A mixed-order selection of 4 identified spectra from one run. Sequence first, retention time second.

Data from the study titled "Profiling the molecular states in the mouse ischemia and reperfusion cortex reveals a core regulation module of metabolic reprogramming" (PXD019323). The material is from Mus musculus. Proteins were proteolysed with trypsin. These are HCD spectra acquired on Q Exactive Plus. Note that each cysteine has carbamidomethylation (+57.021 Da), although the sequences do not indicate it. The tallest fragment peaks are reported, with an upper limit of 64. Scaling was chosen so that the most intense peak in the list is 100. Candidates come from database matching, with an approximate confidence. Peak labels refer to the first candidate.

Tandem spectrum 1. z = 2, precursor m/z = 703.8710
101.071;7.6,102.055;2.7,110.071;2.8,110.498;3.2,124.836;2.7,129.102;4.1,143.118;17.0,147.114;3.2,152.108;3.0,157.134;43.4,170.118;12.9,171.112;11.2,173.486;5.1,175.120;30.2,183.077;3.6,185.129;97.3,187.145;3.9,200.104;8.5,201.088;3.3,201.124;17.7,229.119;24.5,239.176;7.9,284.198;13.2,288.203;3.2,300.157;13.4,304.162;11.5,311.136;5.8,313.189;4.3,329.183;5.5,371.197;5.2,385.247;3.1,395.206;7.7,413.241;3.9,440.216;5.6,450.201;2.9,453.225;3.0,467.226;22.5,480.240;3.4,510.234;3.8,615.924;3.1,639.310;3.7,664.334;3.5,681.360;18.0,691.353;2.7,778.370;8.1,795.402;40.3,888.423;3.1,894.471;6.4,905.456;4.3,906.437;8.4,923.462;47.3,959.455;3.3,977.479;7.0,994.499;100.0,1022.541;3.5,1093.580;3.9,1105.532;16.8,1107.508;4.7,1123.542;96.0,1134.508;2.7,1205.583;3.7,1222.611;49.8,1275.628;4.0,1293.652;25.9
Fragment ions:
| m/z | ion |
|---|---|
| 175.120 | y1 |
| 304.162 | y2 |
| 467.226 | y3 |
| 681.360 | y4 |
| 795.402 | y5 |
| 923.462 | y6 |
| 994.499 | y7 |
| 1123.542 | y8 |
| 1222.611 | y9 |
| 1293.652 | y10 |
| 185.129 | b2 |
| 284.198 | b3 |
| 413.241 | b4 |
| 450.201 | y3-NH3 |
| 664.334 | y4-NH3 |
| 778.370 | y5-NH3 |
| 905.456 | y6-H2O |
| 906.437 | y6-NH3 |
| 453.225 | y6-H2O²⁺ |
| 977.479 | y7-NH3 |
| 1105.532 | y8-H2O |
| 1205.583 | y9-NH3 |
| 1275.628 | y10-H2O |
| 157.134 | a2 |
| 385.247 | a4 |
| 143.118 | int. AV-CO |
| 171.112 | int. AV |
| 183.077 | int. EA-H2O |
| 200.104 | int. AQ |
| 201.088 | int. EA |
| 201.124 | int. VE-CO |
| 229.119 | int. VE |
| 300.157 | int. AVE |
| 329.183 | int. NK[hydroxyisobutyryl] |
| 371.197 | int. AVEA |
| 101.071 | immonium Q |
| 102.055 | immonium E |
What it could be:
  IAVEAQNK[hydroxyisobutyryl]YER - 90%
Eluted at 16.3 min

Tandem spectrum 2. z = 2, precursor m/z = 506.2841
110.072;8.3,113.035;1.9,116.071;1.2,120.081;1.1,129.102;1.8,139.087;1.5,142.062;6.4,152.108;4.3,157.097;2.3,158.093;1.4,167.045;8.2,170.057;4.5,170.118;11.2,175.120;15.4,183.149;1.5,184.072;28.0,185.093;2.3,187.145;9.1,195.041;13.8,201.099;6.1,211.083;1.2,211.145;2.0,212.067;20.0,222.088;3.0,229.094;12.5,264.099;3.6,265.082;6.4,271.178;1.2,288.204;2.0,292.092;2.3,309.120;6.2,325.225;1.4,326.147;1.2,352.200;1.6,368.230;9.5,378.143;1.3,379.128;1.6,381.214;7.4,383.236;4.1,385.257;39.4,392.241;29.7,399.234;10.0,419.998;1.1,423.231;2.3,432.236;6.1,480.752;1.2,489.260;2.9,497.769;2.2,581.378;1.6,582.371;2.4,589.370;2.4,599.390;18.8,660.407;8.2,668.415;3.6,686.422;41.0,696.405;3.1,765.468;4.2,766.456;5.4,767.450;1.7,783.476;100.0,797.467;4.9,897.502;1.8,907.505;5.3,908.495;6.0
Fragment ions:
| m/z | ion |
|---|---|
| 175.120 | y1 |
| 288.204 | y2 |
| 385.257 | y3 |
| 599.390 | y4 |
| 686.422 | y5 |
| 783.476 | y6 |
| 392.241 | y6²⁺ |
| 229.094 | b2 |
| 326.147 | b3 |
| 158.093 | y1-NH3 |
| 271.178 | y2-NH3 |
| 368.230 | y3-NH3 |
| 581.378 | y4-H2O |
| 668.415 | y5-H2O |
| 765.468 | y6-H2O |
| 383.236 | y6-H2O²⁺ |
| 211.083 | b2-H2O |
| 212.067 | b2-NH3 |
| 309.120 | b3-NH3 |
| 201.099 | a2 |
| 497.769 | precursor-NH3²⁺ |
| 157.097 | int. PS-CO |
| 183.149 | int. PL-CO |
| 185.093 | int. PS |
| 211.145 | int. PL |
What it could be:
  NNPSK[hydroxyisobutyryl]PLR - 90%
Eluted at 10.3 min

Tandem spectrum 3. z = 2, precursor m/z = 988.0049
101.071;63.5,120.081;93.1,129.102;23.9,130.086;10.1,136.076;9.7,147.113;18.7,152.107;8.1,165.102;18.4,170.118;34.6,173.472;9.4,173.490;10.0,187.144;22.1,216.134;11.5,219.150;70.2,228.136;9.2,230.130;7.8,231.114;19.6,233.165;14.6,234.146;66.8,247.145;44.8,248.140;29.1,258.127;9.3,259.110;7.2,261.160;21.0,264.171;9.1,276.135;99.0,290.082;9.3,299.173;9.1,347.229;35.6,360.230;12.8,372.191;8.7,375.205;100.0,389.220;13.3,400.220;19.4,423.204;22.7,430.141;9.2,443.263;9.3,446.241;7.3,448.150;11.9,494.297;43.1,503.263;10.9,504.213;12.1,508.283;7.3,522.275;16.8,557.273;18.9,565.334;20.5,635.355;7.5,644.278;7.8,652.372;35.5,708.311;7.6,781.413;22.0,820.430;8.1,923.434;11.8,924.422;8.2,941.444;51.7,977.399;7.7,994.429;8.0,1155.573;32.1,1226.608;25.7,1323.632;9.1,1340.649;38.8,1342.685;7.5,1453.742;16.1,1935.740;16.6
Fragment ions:
| m/z | ion |
|---|---|
| 147.113 | y1 |
| 234.146 | y2 |
| 347.229 | y3 |
| 494.297 | y4 |
| 565.334 | y5 |
| 652.372 | y6 |
| 781.413 | y7 |
| 941.444 | y8 |
| 1155.573 | y9 |
| 1226.608 | y10 |
| 1340.649 | y11 |
| 1453.742 | y12 |
| 247.145 | b2 |
| 375.205 | b3 |
| 522.275 | b4 |
| 635.355 | b5 |
| 820.430 | b7 |
| 1323.632 | b10 |
| 129.102 | y1-H2O |
| 130.086 | y1-NH3 |
| 216.134 | y2-H2O |
| 923.434 | y8-H2O |
| 924.422 | y8-NH3 |
| 219.150 | a2 |
| 228.136 | int. LN |
| 233.165 | int. FL-CO |
| 248.140 | int. FQ-CO |
| 261.160 | int. FL |
| 276.135 | int. FQ |
| 290.082 | int. CE |
| 299.173 | int. LNA |
| 389.220 | int. QFL |
| 400.220 | int. NAK[hydroxyisobutyryl] |
| 423.204 | int. FQF |
| 446.241 | int. FLNA |
| 448.150 | int. CESA |
| 503.263 | int. QFLN |
| 504.213 | int. K[hydroxyisobutyryl]CE |
| 101.071 | immonium Q |
| 120.081 | immonium F |
What it could be:
  VFQFLNAK[hydroxyisobutyryl]CESAFLSK - 90%
Eluted at 42.6 min

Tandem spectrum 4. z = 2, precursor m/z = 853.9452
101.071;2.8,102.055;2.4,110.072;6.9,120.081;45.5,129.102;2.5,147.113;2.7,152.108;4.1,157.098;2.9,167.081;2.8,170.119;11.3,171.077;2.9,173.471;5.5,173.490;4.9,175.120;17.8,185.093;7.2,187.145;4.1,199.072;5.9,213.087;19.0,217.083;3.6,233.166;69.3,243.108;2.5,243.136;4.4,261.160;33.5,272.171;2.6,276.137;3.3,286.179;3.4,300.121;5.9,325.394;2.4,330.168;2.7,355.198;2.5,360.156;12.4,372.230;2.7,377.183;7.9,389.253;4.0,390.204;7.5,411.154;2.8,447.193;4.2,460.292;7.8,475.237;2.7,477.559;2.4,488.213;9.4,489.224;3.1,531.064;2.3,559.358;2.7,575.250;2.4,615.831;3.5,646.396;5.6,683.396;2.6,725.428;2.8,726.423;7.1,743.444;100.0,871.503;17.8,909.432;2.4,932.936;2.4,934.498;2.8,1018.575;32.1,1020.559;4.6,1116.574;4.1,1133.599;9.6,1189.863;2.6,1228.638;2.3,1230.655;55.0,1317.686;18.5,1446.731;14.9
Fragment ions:
| m/z | ion |
|---|---|
| 175.120 | y1 |
| 389.253 | y2 |
| 460.292 | y3 |
| 559.358 | y4 |
| 646.396 | y5 |
| 743.444 | y6 |
| 871.503 | y7 |
| 1018.575 | y8 |
| 1133.599 | y9 |
| 1230.655 | y10 |
| 615.831 | y10²⁺ |
| 1317.686 | y11 |
| 1446.731 | y12 |
| 261.160 | b2 |
| 390.204 | b3 |
| 725.428 | y6-H2O |
| 726.423 | y6-NH3 |
| 1116.574 | y9-NH3 |
| 233.166 | a2 |
| 157.098 | int. SP-CO |
| 167.081 | int. SP-H2O |
| 185.093 | int. SP |
| 199.072 | int. ES-H2O |
| 213.087 | int. PD |
| 217.083 | int. ES |
| 243.136 | int. LE |
| 276.137 | int. FQ |
| 286.179 | int. AK[hydroxyisobutyryl] |
| 300.121 | int. SPD |
| 330.168 | int. LES |
| 355.198 | int. PSVA |
| 360.156 | int. PDF |
| 447.193 | int. SPDF |
| 488.213 | int. PDFQ |
| 101.071 | immonium Q |
| 102.055 | immonium E |
| 120.081 | immonium F |
What it could be:
  FLESPDFQPSVAK[hydroxyisobutyryl]R - 90%
Eluted at 29.9 min